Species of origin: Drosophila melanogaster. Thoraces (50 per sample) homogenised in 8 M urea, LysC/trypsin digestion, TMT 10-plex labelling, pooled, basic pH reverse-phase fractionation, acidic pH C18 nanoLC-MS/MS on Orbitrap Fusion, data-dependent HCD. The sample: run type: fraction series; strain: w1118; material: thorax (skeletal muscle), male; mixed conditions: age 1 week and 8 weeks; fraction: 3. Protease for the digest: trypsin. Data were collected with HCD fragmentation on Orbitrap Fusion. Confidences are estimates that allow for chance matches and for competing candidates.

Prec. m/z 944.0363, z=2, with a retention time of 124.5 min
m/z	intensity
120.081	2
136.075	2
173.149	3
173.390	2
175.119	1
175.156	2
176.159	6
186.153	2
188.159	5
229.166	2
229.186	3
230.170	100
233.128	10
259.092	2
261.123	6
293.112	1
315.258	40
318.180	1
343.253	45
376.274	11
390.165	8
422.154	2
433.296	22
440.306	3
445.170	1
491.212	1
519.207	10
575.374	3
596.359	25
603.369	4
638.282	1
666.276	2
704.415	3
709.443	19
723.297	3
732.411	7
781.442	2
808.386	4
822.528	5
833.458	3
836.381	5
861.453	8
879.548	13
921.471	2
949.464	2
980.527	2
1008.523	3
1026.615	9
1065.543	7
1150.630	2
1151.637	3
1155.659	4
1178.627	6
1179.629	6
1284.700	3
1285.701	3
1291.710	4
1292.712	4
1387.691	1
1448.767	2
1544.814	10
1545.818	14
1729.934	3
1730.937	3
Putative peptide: (tmt)-LPYEEFGLLYGK(tmt) - almost certain
Calculated monoisotopic mass: 1886.0595 Da | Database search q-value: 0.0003 | Precursor neutral mass: 1886.058 Da
Labelled peaks:
* 376.274 = y1
* 433.296 = y2
* 596.359 = y3
* 709.443 = y4
* 822.528 = y5
* 879.548 = y6
* 1026.615 = y7
* 1155.659 = y8
* 1284.700 = y9
* 1544.814 = y11
* 343.253 = b1
* 440.306 = b2
* 603.369 = b3
* 732.411 = b4
* 861.453 = b5
* 1008.523 = b6
* 1065.543 = b7
* 1178.627 = b8
* 1291.710 = b9
* 315.258 = a1
* 575.374 = a3
* 704.415 = a4
* 833.458 = a5
* 980.527 = a6
* 1150.630 = a8
* 233.128 = int. PY-CO
* 259.092 = int. EE
* 261.123 = int. PY
* 293.112 = int. YE
* 318.180 = int. FGL
* 390.165 = int. PYE
* 422.154 = int. YEE
* 519.207 = int. PYEE
* 666.276 = int. PYEEF
* 723.297 = int. PYEEFG
* 120.081 = imm. F
* 136.075 = imm. Y
* 230.170 = whole tag
* 1179.629 = b8 isotope
* 1285.701 = y9 isotope
* 1292.712 = b9 isotope
* 1545.818 = y11 isotope